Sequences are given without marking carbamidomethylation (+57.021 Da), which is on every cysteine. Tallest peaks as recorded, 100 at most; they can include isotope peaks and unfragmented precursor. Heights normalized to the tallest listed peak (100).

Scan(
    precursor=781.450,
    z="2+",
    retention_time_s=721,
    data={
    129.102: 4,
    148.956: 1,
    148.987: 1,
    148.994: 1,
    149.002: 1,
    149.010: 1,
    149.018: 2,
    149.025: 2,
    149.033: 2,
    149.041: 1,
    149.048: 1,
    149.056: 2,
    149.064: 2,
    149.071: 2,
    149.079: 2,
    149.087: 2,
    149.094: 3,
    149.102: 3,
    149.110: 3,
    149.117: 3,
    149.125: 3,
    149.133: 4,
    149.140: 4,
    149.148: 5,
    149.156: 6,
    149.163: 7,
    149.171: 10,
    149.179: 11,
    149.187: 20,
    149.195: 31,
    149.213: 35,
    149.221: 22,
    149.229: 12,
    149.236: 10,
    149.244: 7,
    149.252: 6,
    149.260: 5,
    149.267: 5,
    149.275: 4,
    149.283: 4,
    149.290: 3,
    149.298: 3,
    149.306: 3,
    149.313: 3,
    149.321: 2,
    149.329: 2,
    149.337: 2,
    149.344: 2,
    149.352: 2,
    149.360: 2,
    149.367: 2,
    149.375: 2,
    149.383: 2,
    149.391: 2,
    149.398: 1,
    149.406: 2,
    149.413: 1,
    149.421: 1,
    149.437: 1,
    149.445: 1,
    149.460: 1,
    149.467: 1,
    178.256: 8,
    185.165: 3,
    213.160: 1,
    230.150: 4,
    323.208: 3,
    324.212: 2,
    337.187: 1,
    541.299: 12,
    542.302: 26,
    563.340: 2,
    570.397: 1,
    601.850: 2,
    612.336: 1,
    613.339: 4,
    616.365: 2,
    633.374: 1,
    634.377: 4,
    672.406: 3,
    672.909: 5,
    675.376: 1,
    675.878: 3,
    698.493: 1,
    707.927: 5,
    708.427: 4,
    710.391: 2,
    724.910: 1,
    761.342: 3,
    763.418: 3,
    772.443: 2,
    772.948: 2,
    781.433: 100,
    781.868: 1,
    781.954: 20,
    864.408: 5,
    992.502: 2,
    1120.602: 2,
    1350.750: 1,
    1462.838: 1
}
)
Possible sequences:
1. LVTKKKPKAEGYAE - probable
Calculated mass: 1560.8875 Da
Matched intensity: 7%
Protein: pre-rRNA 2'-O-ribose RNA methyltransferase FTSJ3 (FTSJ3, Q8IY81)
Location: 230-243
Taxon: Homo sapiens
Observed mass: 1560.885 Da
Order taken from the database: T3-K4, P7-Y12
Ions assigned: [(864.41, "y8"), (707.93, "b13++"), (672.91, "b12++ iso1"), (708.43, "b13++ iso1"), (672.41, "b12++"), (185.17, "a2"), (1120.60, "y10"), (992.50, "y9"), (772.44, "precursor-H2O++"), (772.95, "precursor-H2O++ iso1"), (570.40, "b5"), (698.49, "b6"), (724.91, "y13++"), (213.16, "b2"), (675.38, "y12++")]

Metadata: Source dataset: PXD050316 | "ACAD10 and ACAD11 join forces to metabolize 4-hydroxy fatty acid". Sample from Homo sapiens. The sample: material: cell lysate affinity pull-down; extract: anti-HA pull-down. The enzyme used for digestion was Glu-C. Recorded with HCD fragmentation (instrument: Orbitrap Fusion Lumos).